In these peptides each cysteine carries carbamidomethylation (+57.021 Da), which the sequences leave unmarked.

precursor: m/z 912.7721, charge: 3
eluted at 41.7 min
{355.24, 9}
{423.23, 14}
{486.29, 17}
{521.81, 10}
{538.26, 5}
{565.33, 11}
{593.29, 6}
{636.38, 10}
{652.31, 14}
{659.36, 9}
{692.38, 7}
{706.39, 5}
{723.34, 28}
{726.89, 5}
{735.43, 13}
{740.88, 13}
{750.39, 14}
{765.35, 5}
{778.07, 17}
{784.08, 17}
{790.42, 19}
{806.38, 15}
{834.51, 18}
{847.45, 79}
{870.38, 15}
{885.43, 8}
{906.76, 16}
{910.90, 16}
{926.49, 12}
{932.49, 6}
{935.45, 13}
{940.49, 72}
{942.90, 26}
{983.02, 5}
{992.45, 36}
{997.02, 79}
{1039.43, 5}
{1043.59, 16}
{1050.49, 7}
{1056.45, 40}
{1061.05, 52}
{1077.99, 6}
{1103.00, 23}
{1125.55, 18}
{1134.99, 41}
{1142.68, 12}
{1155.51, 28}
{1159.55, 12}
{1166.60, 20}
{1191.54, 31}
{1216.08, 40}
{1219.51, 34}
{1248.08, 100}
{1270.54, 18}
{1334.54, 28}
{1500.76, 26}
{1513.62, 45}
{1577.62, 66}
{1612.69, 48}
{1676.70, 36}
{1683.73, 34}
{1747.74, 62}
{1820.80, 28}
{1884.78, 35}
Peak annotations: [(423.23, "y3+ +FTR"), (538.26, "y4+ +D"), (652.31, "y5+ +N"), (723.34, "y6+ +A"), (870.38, "y7+ +M[Oxidation]"), (1056.45, "y9+ +GE"), (1219.51, "y10+ +Y"), (1334.54, "y11+ +D"), (1577.62, "y13+ +NE"), (1676.70, "y14+ +V"), (1747.74, "y15+ +A"), (1884.78, "y16+ +H"), (942.90, "y16++"), (992.45, "y17++ +V"), (1134.99, "y20++ +DAV"), (1191.54, "y21++ +I"), (1248.08, "y22++ +L"), (355.24, "b3+ +QIL"), (806.38, "y7-CH4SO+"), (1039.43, "y9-NH3+"), (1155.51, "y10-CH4SO+"), (1270.54, "y11-CH4SO+"), (1513.62, "y13-CH4SO+"), (1612.69, "y14-CH4SO+"), (1683.73, "y15-CH4SO+"), (910.90, "y16-CH4SO++"), (1103.00, "y20-CH4SO++"), (1159.55, "y21-CH4SO++"), (1216.08, "y22-CH4SO++"), (636.38, "b6-H2O+"), (735.43, "b7-H2O+"), (834.51, "b8-H2O+"), (486.29, "b9-H2O++"), (1043.59, "b10-NH3+"), (521.81, "b10-H2O++"), (1500.76, "b14-NH3+"), (750.39, "b14-H2O++"), (906.76, "p-H2O+++")]
Sequence: QILIDAVVHAVNEDYGEM[Oxidation]ANDFTR [0.99]
Modified residues: oxidation on M18; Elemental formula: C118H182N32O41S; Calculated mass: 2735.2861 Da; Precursor mass error: +3.1 ppm; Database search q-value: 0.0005; Observed mass: 2735.294 Da; Order taken from the database: Q1-I2, D5-V7, N12-E13, G16-E17, F22-R24

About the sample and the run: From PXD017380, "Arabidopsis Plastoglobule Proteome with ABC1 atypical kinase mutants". Organism(s): Arabidopsis thaliana. Sample details: strain: Col-0; time: 2.5 weeks growth; medium: soil, 16 hour photoperiod. Proteolytic enzyme: trypsin. MS/MS acquired on Q Exactive.